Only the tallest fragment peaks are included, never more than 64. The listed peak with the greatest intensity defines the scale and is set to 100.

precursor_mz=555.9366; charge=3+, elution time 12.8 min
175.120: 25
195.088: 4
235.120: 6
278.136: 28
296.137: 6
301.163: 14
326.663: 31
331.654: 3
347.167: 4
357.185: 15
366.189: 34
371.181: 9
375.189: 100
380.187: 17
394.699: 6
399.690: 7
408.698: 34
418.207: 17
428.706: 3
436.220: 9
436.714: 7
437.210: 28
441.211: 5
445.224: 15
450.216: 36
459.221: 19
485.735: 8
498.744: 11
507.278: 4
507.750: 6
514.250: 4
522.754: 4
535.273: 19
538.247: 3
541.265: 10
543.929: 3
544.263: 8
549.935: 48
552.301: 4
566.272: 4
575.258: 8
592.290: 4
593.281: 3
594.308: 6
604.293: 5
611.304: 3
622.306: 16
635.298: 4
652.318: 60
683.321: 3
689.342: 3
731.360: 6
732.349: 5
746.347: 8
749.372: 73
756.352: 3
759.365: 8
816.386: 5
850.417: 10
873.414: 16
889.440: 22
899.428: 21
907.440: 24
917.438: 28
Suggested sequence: GSRPHSHGTPPHAGDR
Probability correct: 99%
Next best: -
Precursor mass error: -0.0 ppm
Matched intensity: 79%
Bond coverage: 11 of 15
Protein match: Cystatin fetuin-A-type domain-containing protein (ahsg1, A0A8P4FWC9)
Organism: Dicentrarchus labrax
Measured neutral mass: 1664.788 Da
Stretches of unproven order: G1-R3, P4-H5, G14-D15
Fragment annotation:
175.120: 25 <y1>
195.088: 4 <internal HG>
235.120: 6 <internal PH>
278.136: 28 <y5²⁺>
296.137: 6 <internal HGT>
301.163: 14 <b3>
326.663: 31 <y6²⁺>
331.654: 3 <unassigned>
347.167: 4 <y3>
357.185: 15 <unassigned>
366.189: 34 <unassigned>
371.181: 9 <b7-H2O²⁺>
375.189: 100 <y7²⁺>
380.187: 17 <b7²⁺>
394.699: 6 <unassigned>
399.690: 7 <b8-H2O²⁺>
408.698: 34 <b8²⁺>
418.207: 17 <y4>
428.706: 3 <unassigned>
436.220: 9 <unassigned>
436.714: 7 <unassigned>
437.210: 28 <unassigned>
441.211: 5 <unassigned>
445.224: 15 <unassigned>
450.216: 36 <b9-H2O²⁺>
459.221: 19 <b9²⁺>
485.735: 8 <unassigned>
498.744: 11 <b10-H2O²⁺>
507.278: 4 <a5>
507.750: 6 <b10²⁺>
514.250: 4 <unassigned>
522.754: 4 <y10²⁺>
535.273: 19 <b5>
538.247: 3 <unassigned>
541.265: 10 <unassigned>
543.929: 3 <unassigned>
544.263: 8 <unassigned>
549.935: 48 <prec-H2O³⁺>
552.301: 4 <unassigned>
566.272: 4 <y11²⁺>
575.258: 8 <internal PPHAGD>
592.290: 4 <unassigned>
593.281: 3 <unassigned>
594.308: 6 <a6>
604.293: 5 <b6-H2O>
611.304: 3 <unassigned>
622.306: 16 <b6>
635.298: 4 <unassigned>
652.318: 60 <y6>
683.321: 3 <y13²⁺>
689.342: 3 <unassigned>
731.360: 6 <y7-H2O>
732.349: 5 <y7-NH3>
746.347: 8 <b15²⁺>
749.372: 73 <y7>
756.352: 3 <unassigned>
759.365: 8 <b7>
816.386: 5 <b8>
850.417: 10 <y8>
873.414: 16 <unassigned>
889.440: 22 <a9>
899.428: 21 <b9-H2O>
907.440: 24 <y9>
917.438: 28 <b9>

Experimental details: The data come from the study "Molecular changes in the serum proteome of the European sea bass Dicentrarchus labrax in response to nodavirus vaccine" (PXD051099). Sample source (organism): Dicentrarchus labrax. The study characterises the serum proteome of European sea bass by shotgun proteomics and compares serum from fish vaccinated against red-spotted grouper nervous necrosis nodavirus (RGNNV) with serum from unvaccinated fish. Sample conditions: material: blood serum. Protease used: trypsin. The experiment used Orbitrap Exploris 480 as its mass spectrometer.